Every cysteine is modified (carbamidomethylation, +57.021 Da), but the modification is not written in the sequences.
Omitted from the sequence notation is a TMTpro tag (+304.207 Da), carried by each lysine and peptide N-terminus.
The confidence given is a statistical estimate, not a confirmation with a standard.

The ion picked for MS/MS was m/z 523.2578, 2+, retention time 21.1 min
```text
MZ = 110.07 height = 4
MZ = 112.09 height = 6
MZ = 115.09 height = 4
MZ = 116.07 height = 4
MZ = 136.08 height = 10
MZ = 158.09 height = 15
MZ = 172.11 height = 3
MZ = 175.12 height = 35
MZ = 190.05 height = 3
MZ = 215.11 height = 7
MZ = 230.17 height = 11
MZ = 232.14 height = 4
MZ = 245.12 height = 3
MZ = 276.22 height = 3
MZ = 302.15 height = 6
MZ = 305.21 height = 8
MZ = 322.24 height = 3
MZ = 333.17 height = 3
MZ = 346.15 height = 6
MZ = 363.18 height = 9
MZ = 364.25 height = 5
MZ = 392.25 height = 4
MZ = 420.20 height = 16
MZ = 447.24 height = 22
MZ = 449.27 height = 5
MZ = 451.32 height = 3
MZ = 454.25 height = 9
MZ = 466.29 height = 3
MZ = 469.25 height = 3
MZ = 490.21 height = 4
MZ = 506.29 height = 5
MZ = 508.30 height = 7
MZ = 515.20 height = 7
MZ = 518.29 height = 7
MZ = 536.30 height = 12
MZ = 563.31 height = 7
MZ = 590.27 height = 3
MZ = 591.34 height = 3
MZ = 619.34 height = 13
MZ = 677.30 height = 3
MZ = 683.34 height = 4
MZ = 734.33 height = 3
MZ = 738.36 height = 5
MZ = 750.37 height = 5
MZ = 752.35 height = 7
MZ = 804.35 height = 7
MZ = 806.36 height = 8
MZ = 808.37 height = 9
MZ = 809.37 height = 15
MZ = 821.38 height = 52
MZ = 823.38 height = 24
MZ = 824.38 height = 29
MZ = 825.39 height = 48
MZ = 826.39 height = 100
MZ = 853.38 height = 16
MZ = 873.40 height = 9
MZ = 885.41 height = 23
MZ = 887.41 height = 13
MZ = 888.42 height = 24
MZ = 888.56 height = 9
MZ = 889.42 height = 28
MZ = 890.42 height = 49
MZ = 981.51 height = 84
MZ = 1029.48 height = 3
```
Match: SGSM[+15.9949]MGR (99%)
Mods: oxidation on M4; Calculated monoisotopic mass: 1044.5017 Da; Precursor error: -0.6 ppm; Cleavages seen: 6 of 6; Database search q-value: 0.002; From protein: Inter-alpha-trypsin inhibitor heavy chain H4 (ITIH4, Q3T052); Location: 283-289; Observed mass: 1044.501 Da; Order taken from the database: none
Fragment assignments:
```text
MZ = 110.07 height = 4 label = ?
MZ = 112.09 height = 6 label = immonium R-17
MZ = 115.09 height = 4 label = ?
MZ = 116.07 height = 4 label = ?
MZ = 136.08 height = 10 label = ?
MZ = 158.09 height = 15 label = y1-17
MZ = 172.11 height = 3 label = ?
MZ = 175.12 height = 35 label = y1
MZ = 190.05 height = 3 label = ?
MZ = 215.11 height = 7 label = y2-17
MZ = 230.17 height = 11 label = ?
MZ = 232.14 height = 4 label = y2
MZ = 245.12 height = 3 label = ?
MZ = 276.22 height = 3 label = ?
MZ = 302.15 height = 6 label = ?
MZ = 305.21 height = 8 label = intact tag
MZ = 322.24 height = 3 label = ?
MZ = 333.17 height = 3 label = ?
MZ = 346.15 height = 6 label = y3-17
MZ = 363.18 height = 9 label = y3
MZ = 364.25 height = 5 label = a1
MZ = 392.25 height = 4 label = b1
MZ = 420.20 height = 16 label = ?
MZ = 447.24 height = 22 label = ?
MZ = 449.27 height = 5 label = b2
MZ = 451.32 height = 3 label = ?
MZ = 454.25 height = 9 label = ?
MZ = 466.29 height = 3 label = ?
MZ = 469.25 height = 3 label = ?
MZ = 490.21 height = 4 label = ?
MZ = 506.29 height = 5 label = ?
MZ = 508.30 height = 7 label = a3
MZ = 515.20 height = 7 label = ?
MZ = 518.29 height = 7 label = b3-18
MZ = 536.30 height = 12 label = b3
MZ = 563.31 height = 7 label = ?
MZ = 590.27 height = 3 label = y6-64
MZ = 591.34 height = 3 label = ?
MZ = 619.34 height = 13 label = b4-64
MZ = 677.30 height = 3 label = ?
MZ = 683.34 height = 4 label = b4
MZ = 734.33 height = 3 label = ?
MZ = 738.36 height = 5 label = ?
MZ = 750.37 height = 5 label = b5-64
MZ = 752.35 height = 7 label = ?
MZ = 804.35 height = 7 label = ?
MZ = 806.36 height = 8 label = ?
MZ = 808.37 height = 9 label = ?
MZ = 809.37 height = 15 label = ?
MZ = 821.38 height = 52 label = ?
MZ = 823.38 height = 24 label = ?
MZ = 824.38 height = 29 label = ?
MZ = 825.39 height = 48 label = ?
MZ = 826.39 height = 100 label = ?
MZ = 853.38 height = 16 label = b6-18
MZ = 873.40 height = 9 label = ?
MZ = 885.41 height = 23 label = ?
MZ = 887.41 height = 13 label = ?
MZ = 888.42 height = 24 label = ?
MZ = 888.56 height = 9 label = ?
MZ = 889.42 height = 28 label = ?
MZ = 890.42 height = 49 label = ?
MZ = 981.51 height = 84 label = ?
MZ = 1029.48 height = 3 label = ?
```

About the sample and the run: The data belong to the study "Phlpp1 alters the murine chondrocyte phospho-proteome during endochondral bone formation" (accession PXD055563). Sample organism: Mus musculus. Experimental condition: material: chondrocytes; extract: total protein (unenriched); fraction: 07. Digest: trypsin. MS instrument: Orbitrap Fusion Lumos.